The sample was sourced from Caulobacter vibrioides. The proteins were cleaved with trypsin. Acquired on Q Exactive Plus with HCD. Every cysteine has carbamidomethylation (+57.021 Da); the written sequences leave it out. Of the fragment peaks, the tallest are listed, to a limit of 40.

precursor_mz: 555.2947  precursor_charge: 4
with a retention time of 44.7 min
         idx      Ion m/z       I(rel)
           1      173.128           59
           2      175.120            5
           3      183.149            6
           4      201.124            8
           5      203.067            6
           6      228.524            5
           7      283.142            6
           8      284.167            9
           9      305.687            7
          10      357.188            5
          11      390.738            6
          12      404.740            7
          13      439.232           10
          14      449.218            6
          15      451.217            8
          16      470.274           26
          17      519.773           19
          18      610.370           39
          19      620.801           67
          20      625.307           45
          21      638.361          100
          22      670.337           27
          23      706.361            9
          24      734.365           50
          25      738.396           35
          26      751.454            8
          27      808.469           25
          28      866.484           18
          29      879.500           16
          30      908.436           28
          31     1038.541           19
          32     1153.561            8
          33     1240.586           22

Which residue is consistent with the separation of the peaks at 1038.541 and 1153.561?
With a residue mass of 115.027, aspartate (D) matches the gap of 115.020.

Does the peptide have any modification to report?
The answer is no.

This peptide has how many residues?
20 residues.

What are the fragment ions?
175.120 -> y1, 439.232 -> y3, 625.307 -> y4, 738.396 -> y5, 866.484 -> y6, 1038.541 -> y8, 519.773 -> y8(2+), 1153.561 -> y9, 1240.586 -> y10, 620.801 -> y10(2+), 670.337 -> y11(2+), 734.365 -> y13(2+), 357.188 -> b3, 470.274 -> b4, 284.167 -> b5(2+), 638.361 -> b6, 751.454 -> b7, 808.469 -> b8, 404.740 -> b8(2+), 879.500 -> b9, 610.370 -> a6, 203.067 -> internal SD

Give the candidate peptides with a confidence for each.
AREIPAIGAVSDGDKIWTYR [0.99]